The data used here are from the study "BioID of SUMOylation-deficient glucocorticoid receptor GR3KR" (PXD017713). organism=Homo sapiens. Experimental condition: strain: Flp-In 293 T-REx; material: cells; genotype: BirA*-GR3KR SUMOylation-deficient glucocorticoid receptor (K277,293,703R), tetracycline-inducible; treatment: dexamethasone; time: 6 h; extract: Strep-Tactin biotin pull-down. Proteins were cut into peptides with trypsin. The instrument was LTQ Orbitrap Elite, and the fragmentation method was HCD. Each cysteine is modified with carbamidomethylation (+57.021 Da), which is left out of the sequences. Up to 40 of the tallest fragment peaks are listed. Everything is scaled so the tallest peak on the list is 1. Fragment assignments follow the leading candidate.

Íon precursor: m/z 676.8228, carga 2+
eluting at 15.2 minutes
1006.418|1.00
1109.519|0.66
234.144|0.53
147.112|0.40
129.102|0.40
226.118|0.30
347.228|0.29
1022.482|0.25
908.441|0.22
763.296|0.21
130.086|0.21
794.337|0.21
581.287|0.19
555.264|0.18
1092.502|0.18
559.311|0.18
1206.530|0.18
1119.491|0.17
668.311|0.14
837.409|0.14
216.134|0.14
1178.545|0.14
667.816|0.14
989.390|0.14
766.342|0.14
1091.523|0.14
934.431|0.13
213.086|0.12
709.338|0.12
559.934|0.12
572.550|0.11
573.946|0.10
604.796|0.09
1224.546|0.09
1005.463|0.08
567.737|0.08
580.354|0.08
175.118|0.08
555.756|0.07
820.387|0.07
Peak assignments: y1 +K = 147.112, y2 +S = 234.144, y3 +L = 347.228, y5 +PD(+21.98) = 581.287, y6 +Q = 709.338, y7 +Q = 837.409, y8 +A = 908.441, y9 +N = 1022.482, y10 +S = 1109.519, y10^2 = 555.264, y11^2 +V = 604.796, b10 = 1006.418, b11 +L = 1119.491, b12 +S = 1206.530, y1-18 = 129.102, y1-17 = 130.086, y7-17 = 820.387, y9-17 = 1005.463, y10-17 = 1092.502, b3-18 = 226.118, b10-17 = 989.390, a3 = 216.134, a12 = 1178.545, precursor-18^2 = 667.816, precursor-17^2 = 668.311
Peptide: GSVSNAQQPDLSK plus a sodium ion in place of a proton (+21.982 Da), site not determined
Assignment confidence: high
Runners-up: none in contention
Protein: Glucocorticoid receptor (NR3C1, P04150)
Observed mass: 1351.631 Da